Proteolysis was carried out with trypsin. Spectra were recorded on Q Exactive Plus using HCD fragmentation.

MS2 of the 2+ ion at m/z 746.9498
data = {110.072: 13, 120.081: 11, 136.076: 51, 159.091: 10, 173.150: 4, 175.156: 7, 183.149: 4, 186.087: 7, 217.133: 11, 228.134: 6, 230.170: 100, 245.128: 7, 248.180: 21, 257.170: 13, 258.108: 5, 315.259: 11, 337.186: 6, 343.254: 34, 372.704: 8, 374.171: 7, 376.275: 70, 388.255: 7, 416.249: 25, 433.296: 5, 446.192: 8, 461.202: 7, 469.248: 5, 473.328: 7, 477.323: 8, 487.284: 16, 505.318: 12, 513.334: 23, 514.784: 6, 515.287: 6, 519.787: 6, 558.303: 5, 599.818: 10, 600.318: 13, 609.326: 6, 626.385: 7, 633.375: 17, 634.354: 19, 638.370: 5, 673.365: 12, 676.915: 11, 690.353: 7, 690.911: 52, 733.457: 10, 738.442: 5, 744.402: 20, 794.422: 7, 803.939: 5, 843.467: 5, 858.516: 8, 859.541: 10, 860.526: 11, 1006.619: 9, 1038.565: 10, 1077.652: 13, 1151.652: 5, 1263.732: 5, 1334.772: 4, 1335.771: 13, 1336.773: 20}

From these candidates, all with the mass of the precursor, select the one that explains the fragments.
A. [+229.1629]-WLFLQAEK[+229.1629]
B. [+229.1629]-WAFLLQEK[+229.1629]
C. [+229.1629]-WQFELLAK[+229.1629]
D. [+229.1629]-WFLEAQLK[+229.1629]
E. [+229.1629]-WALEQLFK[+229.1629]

B - [+229.1629]-WAFLLQEK[+229.1629].

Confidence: 0.99
Peak annotations: 120.081 imm(F), 159.091 imm(W), 230.170 tag ion, 376.275 y1+, 388.255 a1+, 416.249 b1+, 487.284 b2+, 505.318 y2+, 633.375 y3+, 634.354 b3+, 738.442 p-NH3++, 859.541 y5+, 860.526 b5+, 1006.619 y6+, 1077.652 y7+